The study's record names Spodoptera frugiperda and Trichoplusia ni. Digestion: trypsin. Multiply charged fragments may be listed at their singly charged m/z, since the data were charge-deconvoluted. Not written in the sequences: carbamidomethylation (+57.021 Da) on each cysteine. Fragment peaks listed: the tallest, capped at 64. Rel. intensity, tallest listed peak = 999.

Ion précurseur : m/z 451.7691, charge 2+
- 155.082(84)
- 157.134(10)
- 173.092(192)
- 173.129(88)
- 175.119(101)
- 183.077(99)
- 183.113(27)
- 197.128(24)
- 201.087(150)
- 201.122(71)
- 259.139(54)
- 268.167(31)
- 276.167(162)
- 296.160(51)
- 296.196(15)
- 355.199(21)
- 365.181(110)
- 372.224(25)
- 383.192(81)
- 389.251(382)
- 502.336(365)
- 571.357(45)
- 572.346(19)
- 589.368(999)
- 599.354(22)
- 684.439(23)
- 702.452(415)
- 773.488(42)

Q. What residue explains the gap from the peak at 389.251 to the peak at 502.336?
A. The spacing comes out at 113.085. That corresponds to leucine or isoleucine (L/I), residue mass 113.084.

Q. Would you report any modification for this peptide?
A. No.

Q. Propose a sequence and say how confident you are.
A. EALSLLTR
Chance of being right: 0.99

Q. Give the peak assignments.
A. {"175.119": "y1", "276.167": "y2", "389.251": "y3", "502.336": "y4", "589.368": "y5", "702.452": "y6", "773.488": "y7", "201.087": "b2", "259.139": "y2-NH3", "372.224": "y3-NH3", "571.357": "y5-H2O", "572.346": "y5-NH3", "684.439": "y6-H2O", "183.077": "b2-H2O", "296.160": "b3-H2O", "383.192": "b4-H2O", "173.092": "a2", "173.129": "internal LS-CO", "183.113": "internal LS-H2O", "201.122": "internal LS"}

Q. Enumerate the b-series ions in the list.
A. b2.

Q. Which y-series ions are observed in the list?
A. y1, y2, y3, y4, y5, y6 and y7.

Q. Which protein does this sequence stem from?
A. Exocyst complex component 2 (LOC118262775, A0A9R0DUR2, Spodoptera frugiperda), residues 267 to 274; it is shared, with other genes numbering 2.

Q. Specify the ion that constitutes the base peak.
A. mz=589.368; ion=y5; description=the last 5 residues (SLLTR), charge 1+